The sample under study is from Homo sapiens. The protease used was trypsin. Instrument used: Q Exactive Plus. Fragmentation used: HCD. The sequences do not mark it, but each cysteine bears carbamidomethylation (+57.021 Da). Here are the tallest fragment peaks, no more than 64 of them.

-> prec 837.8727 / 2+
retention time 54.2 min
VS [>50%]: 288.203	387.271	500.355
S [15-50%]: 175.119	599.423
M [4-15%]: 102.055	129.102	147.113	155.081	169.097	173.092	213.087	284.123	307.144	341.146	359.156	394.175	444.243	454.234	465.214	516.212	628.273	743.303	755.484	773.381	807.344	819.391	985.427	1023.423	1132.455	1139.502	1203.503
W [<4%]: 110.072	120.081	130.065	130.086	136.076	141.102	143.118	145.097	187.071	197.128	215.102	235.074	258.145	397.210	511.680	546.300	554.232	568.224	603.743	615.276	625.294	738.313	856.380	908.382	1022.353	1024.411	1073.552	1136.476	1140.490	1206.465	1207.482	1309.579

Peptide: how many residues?
The peptide is 15 residues long.

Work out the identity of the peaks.
1139.502 -> y10-CH4SO, 743.303 -> y6, 129.102 -> y1-H2O, 394.175 -> y3, 985.427 -> y8, 307.144 -> y2, 1203.503 -> y10, 102.055 -> imm. E, 155.081 -> b2-H2O, 628.273 -> y5, 147.113 -> y1, 341.146 -> b4-H2O, 173.092 -> b2, 465.214 -> y4, 359.156 -> b4, 284.123 -> b3-H2O, 454.234 -> b5-H2O, 1132.455 -> y9, 130.086 -> y1-NH3, 856.380 -> y7, 136.076 -> imm. Y, 145.097 -> a2

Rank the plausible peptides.
ATEGIAM[Oxidation]EIDYASCK
Match confidence: 0.99
Runners-up: none

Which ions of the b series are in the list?
b2 and b4.

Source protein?
Paired amphipathic helix protein Sin3a (SIN3A, Q96ST3), residues 538 to 552.